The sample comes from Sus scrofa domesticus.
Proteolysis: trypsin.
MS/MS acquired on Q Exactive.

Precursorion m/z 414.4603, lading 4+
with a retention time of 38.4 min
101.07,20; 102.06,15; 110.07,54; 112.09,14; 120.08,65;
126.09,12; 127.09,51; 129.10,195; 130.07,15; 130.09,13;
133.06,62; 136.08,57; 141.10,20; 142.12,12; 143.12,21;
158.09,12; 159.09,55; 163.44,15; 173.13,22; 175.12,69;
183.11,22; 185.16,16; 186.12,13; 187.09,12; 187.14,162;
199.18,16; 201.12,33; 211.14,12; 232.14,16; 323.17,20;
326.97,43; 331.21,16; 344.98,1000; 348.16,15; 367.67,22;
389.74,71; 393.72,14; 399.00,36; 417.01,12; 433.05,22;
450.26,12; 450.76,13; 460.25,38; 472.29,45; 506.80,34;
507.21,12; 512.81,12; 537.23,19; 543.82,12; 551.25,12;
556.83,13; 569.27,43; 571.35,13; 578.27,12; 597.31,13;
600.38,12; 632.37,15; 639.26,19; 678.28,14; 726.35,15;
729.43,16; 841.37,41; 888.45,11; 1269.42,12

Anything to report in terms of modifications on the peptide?
The answer is no.

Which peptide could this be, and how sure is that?
TIVWEGKDEHEVGR (98%)

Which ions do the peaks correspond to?
102.06 imm E | 110.07 imm H | 112.09 imm R-NH3 | 158.09 y1-NH3 | 159.09 imm W | 175.12 y1 | 187.14 a2 | 232.14 y2 | 331.21 y3 | 460.25 y4 | 569.27 y10-H2O++ | 578.27 y10++ | 597.31 y5 | 726.35 y6 | 841.37 y7